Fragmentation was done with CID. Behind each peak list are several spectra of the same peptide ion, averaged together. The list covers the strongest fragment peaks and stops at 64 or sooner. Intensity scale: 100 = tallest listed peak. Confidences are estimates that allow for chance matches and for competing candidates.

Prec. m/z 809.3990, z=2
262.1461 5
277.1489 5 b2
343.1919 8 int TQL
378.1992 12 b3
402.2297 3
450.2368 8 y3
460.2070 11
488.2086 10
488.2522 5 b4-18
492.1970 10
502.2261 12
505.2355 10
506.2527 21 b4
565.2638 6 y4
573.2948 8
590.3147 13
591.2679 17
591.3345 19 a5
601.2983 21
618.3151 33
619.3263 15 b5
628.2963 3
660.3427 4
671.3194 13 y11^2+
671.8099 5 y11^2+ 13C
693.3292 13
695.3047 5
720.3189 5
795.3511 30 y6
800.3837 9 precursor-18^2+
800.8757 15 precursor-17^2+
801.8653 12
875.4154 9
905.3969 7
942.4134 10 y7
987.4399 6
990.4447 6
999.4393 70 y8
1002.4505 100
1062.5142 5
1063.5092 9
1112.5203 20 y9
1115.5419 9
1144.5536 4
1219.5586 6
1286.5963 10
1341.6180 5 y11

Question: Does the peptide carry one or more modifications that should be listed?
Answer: The answer is no.

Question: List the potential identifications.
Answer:
1. IYTQLGFTEDQFR: 0.99